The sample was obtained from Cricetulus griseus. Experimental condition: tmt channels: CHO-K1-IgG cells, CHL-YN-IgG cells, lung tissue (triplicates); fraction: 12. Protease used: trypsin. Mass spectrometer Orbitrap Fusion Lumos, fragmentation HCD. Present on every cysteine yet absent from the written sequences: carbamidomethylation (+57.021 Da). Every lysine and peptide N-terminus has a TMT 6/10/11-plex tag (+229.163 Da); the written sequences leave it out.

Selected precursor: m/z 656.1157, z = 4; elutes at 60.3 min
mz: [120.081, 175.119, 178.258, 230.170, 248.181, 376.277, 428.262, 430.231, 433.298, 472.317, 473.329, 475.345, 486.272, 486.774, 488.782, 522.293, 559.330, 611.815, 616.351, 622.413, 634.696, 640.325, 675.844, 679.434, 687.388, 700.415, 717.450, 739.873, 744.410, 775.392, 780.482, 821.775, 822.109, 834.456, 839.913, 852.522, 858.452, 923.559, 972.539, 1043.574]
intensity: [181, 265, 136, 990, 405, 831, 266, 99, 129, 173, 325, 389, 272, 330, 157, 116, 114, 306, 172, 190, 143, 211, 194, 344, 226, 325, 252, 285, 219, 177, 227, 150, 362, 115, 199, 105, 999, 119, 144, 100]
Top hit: MKEEMDGAQAELNALKR
Conf.: firm
PTMs: only the fixed ones; Formula: C103[13C]12H196N27[15N]3O34S2; Theoretical neutral mass: 2620.4285 Da; Precursor mass error: +2.0 ppm; Share of listed intensity explained: 32%; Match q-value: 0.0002; Order taken from the database: M1-E4, M5-D6, L12-K16
Peaks accounted for: 175.119 = y(1); 472.317 = y(6)++; 700.415 = y(11)++; 488.782 = b(4)++; 611.815 = b(6)++; 640.325 = b(7)++; 675.844 = b(8)++; 739.873 = b(9)++; 775.392 = b(10)++; 839.913 = b(11)++; 616.351 = int(KEE); 230.170 = whole tag